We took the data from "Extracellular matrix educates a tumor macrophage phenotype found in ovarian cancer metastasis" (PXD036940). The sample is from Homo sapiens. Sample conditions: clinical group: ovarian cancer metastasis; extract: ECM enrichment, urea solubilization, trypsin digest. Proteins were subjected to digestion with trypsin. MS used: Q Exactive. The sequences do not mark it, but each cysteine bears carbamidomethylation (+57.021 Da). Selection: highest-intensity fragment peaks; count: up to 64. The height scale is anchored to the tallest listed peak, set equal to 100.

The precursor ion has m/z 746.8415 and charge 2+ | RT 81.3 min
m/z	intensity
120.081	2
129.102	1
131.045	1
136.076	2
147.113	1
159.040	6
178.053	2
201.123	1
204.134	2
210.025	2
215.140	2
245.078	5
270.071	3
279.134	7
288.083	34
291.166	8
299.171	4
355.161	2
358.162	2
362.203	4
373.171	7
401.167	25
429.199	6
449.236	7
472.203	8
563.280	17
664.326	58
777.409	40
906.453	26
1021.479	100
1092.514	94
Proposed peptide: [+43.0058]-DELADEITNSASGK
Confidence: good, 85%
Could also be: something else, speculative, 15%
Modifications: carbamylation on the N-terminus
Formula: C59H97N17O28
Theoretical neutral mass: 1491.6689 Da
Precursor mass error: -0.3 ppm
Matched intensity: 95%
Bond coverage: 13 of 13
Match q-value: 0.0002
From protein: Myosin-10 (MYH10, P35580)
Protein positions: 1711-1724
Measured neutral mass: 1491.668 Da
Assigned peaks:
129.10  y1-H2O
131.05  a1
147.11  y1
159.04  b1
204.13  y2
215.14  int IT
245.08  int DE
270.07  b2-H2O
288.08  b2
291.17  y3
358.16  int DEI
362.20  y4
373.17  a3
401.17  b3
429.20  int ELAD
449.24  y5
472.20  b4
563.28  y6
664.33  y7
777.41  y8
906.45  y9
1021.48  y10
1092.51  y11